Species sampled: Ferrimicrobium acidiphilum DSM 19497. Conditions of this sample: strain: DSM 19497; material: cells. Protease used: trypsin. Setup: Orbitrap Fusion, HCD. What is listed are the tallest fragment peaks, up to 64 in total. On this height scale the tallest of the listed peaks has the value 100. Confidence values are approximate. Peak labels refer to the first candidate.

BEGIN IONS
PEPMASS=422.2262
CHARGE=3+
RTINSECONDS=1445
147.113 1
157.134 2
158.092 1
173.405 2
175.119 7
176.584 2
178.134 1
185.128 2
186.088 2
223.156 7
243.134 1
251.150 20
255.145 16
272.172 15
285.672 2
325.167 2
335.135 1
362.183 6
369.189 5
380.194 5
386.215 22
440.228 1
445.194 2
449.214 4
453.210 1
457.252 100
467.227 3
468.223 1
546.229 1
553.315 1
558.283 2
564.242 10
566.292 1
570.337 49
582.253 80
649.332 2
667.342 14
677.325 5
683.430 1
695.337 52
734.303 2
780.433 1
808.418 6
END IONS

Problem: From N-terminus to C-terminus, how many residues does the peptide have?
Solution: Number of residues: 11.

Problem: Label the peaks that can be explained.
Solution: 175.119 y1 +R; 272.172 y2 +P; 386.215 y3 +N; 457.252 y4 +A; 570.337 y5 +L; 285.672 y5++; 251.150 b2 +HL; 380.194 b3 +E; 467.227 b4 +S; 582.253 b5 +D; 695.337 b6 +I; 808.418 b7 +L; 440.228 b8++ +A; 158.092 y1-NH3; 255.145 y2-NH3; 369.189 y3-NH3; 553.315 y5-NH3; 780.433 y7-H2O; 362.183 b3-H2O; 449.214 b4-H2O; 564.242 b5-H2O; 677.325 b6-H2O; 223.156 a2; 667.342 a6; 157.134 internal-LA-CO; 185.128 internal-LA; 186.088 internal-AN; 243.134 internal-LE; 445.194 internal-LESD

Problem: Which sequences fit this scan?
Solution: HLESDILANPR
Estimated confidence: 0.99
Lower-ranked matches: n/a

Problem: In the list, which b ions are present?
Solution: b2, b3, b4, b5, b6, b7 and b8.